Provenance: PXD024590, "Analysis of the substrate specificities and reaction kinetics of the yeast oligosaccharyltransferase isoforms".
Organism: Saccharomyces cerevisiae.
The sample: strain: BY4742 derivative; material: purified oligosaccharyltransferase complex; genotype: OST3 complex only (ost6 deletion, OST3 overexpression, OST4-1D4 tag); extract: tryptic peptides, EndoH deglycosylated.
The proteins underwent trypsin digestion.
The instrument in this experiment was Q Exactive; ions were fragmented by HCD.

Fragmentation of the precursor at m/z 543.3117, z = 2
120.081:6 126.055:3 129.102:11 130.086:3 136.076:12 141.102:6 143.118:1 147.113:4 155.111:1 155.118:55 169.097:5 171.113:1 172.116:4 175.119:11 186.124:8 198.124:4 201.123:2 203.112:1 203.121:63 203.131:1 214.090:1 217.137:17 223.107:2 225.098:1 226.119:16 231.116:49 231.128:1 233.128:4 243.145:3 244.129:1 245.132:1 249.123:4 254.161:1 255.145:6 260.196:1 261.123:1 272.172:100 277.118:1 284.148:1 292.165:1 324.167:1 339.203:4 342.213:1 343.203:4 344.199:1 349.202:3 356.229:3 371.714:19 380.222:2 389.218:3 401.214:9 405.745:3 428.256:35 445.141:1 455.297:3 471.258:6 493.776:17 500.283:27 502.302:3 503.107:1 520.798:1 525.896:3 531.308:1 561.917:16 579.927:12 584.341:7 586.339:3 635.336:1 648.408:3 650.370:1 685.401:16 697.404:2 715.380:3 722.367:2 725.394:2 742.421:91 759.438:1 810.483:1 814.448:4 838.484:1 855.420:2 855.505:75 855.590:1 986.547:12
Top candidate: VMIGK(cam)VEPR
Estimated confidence: leaning, 75%
Precursor neutral mass: 1084.609 Da
Explained peaks:
143.118 → IG-CO internal
171.113 → IG internal
175.119 → y1+
203.121 → a2+
217.137 → MI-CO internal
231.116 → b2+
243.145 → GK(cam) internal
245.132 → MI internal
254.161 → y2-H2O+
255.145 → y2-NH3+
272.172 → y2+
342.213 → GK(cam)V internal
343.203 → b6++
344.199 → b3+
356.229 → IGK(cam) internal
371.714 → y6++
428.256 → y7++
455.297 → IGK(cam)V internal
471.258 → GK(cam)VE internal
493.776 → y8++
500.283 → y4+
586.339 → b5+
685.401 → b6+
725.394 → y6-NH3+
742.421 → y6+
814.448 → b7+
838.484 → y7-NH3+
855.505 → y7+
986.547 → y8+